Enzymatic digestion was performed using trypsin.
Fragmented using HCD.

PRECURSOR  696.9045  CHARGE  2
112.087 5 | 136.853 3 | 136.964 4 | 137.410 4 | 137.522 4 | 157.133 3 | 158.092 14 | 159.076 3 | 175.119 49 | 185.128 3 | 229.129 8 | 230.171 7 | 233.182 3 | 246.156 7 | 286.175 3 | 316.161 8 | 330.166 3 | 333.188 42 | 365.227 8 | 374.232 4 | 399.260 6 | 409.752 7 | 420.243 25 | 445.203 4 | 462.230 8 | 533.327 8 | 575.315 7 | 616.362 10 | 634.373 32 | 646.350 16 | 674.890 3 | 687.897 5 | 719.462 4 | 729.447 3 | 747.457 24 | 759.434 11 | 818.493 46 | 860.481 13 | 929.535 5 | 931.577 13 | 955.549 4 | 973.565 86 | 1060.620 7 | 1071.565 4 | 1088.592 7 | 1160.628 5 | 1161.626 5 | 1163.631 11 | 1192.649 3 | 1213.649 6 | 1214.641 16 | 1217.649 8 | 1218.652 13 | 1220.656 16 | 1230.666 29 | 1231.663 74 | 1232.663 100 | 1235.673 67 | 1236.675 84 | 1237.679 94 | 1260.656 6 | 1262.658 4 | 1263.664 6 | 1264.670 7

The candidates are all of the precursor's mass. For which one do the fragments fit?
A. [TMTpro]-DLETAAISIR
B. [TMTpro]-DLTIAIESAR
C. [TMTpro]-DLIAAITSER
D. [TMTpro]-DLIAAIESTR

Final answer: B, [TMTpro]-DLTIAIESAR. Matched b and y ions per candidate: 5 for A, 16 for B, 5 for C and 5 for D.

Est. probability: 99%
Assignments: 175.119 [y1 +R]; 246.156 [y2 +A]; 333.188 [y3 +S]; 462.230 [y4 +E]; 575.315 [y5 +I]; 646.350 [y6 +A]; 759.434 [y7 +I]; 860.481 [y8 +T]; 973.565 [y9 +L]; 420.243 [b1 +[TMTpro]-D]; 533.327 [b2 +L]; 634.373 [b3 +T]; 747.457 [b4 +I]; 818.493 [b5 +A]; 931.577 [b6 +I]; 1060.620 [b7 +E]; 158.092 [y1-NH3]; 229.129 [y2-NH3]; 316.161 [y3-NH3]; 445.203 [y4-NH3]; 955.549 [y9-H2O]; 616.362 [b3-H2O]; 729.447 [b4-H2O]; 719.462 [a4]; 687.897 [parent-H2O²⁺]; 157.133 [internal IA-CO]; 159.076 [internal SA]; 185.128 [internal IA]; 286.175 [internal TIA]; 330.166 [internal IES]; 399.260 [internal LTIA]; 112.087 [R-NH3 immonium]